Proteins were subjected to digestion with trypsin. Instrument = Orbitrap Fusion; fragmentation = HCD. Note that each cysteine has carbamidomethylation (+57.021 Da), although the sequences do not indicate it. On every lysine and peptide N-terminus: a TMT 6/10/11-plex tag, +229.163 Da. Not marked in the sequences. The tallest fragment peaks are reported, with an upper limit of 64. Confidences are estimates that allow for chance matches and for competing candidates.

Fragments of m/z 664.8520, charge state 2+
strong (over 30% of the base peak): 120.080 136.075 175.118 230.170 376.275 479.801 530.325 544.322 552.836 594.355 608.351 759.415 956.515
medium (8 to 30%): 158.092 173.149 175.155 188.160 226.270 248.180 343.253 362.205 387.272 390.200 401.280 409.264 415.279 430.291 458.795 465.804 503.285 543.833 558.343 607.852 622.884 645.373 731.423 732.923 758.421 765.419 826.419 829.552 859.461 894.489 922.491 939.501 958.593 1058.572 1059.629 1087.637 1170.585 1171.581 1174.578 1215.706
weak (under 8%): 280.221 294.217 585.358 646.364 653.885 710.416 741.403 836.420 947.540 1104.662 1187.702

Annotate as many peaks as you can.
y1+ +R (175.118), y7+ (826.419), y8+ +L (939.501), b1+ +C (390.200), b2+ +L (503.285), b4+ +YV (765.419), y1-NH3+ (158.092), a1+ (362.205), immonium F (120.080), immonium Y (136.075), intact tag (230.170)

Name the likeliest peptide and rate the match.
1. CLYVFGGQR (0.95)